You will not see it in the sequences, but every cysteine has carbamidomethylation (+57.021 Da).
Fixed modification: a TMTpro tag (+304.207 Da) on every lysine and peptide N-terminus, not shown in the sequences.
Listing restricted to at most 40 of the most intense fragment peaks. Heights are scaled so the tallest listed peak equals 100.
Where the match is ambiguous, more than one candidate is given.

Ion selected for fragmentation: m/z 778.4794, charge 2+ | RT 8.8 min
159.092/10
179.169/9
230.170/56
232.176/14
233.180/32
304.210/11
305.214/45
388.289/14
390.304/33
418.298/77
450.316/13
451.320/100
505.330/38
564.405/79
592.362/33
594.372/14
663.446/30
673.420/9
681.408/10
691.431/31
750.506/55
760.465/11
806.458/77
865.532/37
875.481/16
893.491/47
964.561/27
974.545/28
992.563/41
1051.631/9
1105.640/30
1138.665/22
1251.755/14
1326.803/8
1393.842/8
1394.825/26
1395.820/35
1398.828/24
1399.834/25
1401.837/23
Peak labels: 451.320 y1, 564.405 y2, 750.506 y4, 865.532 y5, 1051.631 y7, 1138.665 y8, 418.298 b1, 505.330 b2, 592.362 b3, 691.431 b4, 806.458 b5, 893.491 b6, 992.563 b7, 1105.640 b8, 673.420 b4-H2O, 875.481 b6-H2O, 974.545 b7-H2O, 390.304 a1, 964.561 a7, 305.214 cleaved tag
Assignment: LSSVDSVLK [0.99]
Modifications: only the fixed ones
Precursor error: -2.3 ppm
Share of listed intensity explained: 68%
Protein match: Nck-associated protein 1 (NCKAP1, Q9Y2A7)
Location: 897-905
Observed mass: 1554.944 Da
Residues whose order the peaks leave open: none

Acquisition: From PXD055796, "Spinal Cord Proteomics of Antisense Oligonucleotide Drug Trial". Species sampled: Homo sapiens. Digestion was done with trypsin. The mass spectrometer used was Orbitrap Astral, with HCD as the fragmentation method.